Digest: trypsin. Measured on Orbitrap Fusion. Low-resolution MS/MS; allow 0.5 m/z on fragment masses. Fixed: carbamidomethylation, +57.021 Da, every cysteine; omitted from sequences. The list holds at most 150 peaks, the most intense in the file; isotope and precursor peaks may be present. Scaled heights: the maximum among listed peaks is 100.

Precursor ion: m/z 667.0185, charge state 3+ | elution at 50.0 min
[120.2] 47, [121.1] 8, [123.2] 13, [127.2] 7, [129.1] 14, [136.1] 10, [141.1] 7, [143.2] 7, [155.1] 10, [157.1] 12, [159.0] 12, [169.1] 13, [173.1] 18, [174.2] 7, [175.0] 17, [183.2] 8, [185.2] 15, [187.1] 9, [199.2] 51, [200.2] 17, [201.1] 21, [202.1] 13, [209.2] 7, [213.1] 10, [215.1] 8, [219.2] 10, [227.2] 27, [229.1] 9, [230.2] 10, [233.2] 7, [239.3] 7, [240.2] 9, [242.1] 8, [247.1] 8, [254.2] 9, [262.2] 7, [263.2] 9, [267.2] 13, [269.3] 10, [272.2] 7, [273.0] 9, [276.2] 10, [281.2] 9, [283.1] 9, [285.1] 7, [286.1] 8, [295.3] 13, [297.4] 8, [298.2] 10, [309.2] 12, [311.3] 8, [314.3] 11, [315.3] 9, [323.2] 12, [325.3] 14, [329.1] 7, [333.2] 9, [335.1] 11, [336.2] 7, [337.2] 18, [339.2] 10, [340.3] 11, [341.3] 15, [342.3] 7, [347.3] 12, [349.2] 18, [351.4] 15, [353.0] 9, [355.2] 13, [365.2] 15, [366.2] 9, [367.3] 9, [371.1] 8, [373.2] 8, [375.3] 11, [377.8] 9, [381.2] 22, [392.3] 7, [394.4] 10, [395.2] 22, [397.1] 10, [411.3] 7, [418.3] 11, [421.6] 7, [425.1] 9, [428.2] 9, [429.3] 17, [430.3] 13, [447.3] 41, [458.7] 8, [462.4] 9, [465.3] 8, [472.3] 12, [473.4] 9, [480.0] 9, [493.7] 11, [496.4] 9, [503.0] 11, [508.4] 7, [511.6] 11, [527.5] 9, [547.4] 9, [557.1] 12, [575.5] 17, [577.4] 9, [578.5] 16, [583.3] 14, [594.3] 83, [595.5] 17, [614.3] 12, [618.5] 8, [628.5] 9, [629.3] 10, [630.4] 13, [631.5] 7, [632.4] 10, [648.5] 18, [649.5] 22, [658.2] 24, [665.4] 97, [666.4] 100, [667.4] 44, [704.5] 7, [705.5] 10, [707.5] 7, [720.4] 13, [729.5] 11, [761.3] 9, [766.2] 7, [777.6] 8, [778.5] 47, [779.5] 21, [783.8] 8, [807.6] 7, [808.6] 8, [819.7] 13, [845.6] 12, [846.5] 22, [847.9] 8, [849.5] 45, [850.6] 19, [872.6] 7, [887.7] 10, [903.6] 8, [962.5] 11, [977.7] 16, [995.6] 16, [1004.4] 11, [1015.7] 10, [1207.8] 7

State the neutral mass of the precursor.
1998.034 Da, where the mass equals 3 times (m/z − 1.00728).

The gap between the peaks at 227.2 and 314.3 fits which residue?
The observed gap, 87.1, agrees with the residue mass of serine (S), 87.0.

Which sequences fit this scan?
LISNFFAQTQALAFGQSR, probability 0.99

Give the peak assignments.
mz,ion
120.2,Imm-F
199.2,a2
209.2,b2-H2O
227.2,b2
262.2,y2
314.3,b3
411.3,b4-NH3
428.2,b4
429.3,y4-H2O
447.3,y4
577.4,y5-NH3
594.3,y5
595.5,y5 iso1
778.5,y7
779.5,y7 iso1
849.5,y8
850.6,y8 iso1

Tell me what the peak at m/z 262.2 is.
m/z 262.2, ion y2, the last 2 residues (SR), charge 1+.